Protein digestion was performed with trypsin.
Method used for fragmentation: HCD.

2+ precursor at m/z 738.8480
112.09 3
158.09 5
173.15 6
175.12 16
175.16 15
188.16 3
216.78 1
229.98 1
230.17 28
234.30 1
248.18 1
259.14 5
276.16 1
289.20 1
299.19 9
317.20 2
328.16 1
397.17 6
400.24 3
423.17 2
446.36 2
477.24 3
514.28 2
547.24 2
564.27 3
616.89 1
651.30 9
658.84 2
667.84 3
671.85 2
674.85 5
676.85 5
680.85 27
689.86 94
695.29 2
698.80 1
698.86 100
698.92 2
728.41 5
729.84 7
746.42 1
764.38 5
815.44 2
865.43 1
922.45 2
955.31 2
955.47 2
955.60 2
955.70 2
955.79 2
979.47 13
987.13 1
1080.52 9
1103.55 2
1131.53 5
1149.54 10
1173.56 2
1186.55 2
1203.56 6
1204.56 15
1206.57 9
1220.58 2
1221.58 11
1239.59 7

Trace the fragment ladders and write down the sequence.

The uncharged mass of the precursor at m/z 738.8480 (2+) is 1475.681 Da.

y ladder (C-terminus first), start = water + proton (19.018):
y1 175.12: +156.10 = R
y2 276.16: +101.04 = T
y ion 477.24: +201.08 = possibly N + S
y ion 564.27: +87.03 = S
y ion 651.30: +87.03 = S
y ion 764.38: +113.08 = L/I
y ion 865.43: +101.05 = T
y ion 922.45: +57.02 = G
y ion 979.47: +57.02 = G
y ion 1080.52: +101.05 = T
Mass difference, last y ion to MH+: 396.17 = S(+79.97) with the terminal +229.16

So far the sequence reads [+229.1629]-S[+79.9663]TGGTLSS[gap 201.08]TR, with masses in place of the unread parts. Any L could be I.

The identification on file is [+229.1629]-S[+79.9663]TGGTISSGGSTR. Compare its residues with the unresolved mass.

Gap 201.08 -> GGS (201.075)
The whole peptide comes to 1475.682 Da, against 1475.681 measured.

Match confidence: 0.98
Marked peaks: y1 175.12; y2 276.16; y5 477.24; y6 564.27; y7 651.30; y8 764.38; y9 865.43; y10 922.45; y11 979.47; y12 1080.52; b1 397.17; y1-NH3 158.09; y2-NH3 259.14; y6-NH3 547.24; b2-H3PO4 400.24; b4-H3PO4 514.28; b5-H2O 695.29; b6-H3PO4 728.41; b7-H3PO4 815.44; b11-H3PO4 1103.55; p-H3PO4^2 689.86; p-H2O^2 729.84; R-NH3 immonium 112.09; intact tag 230.17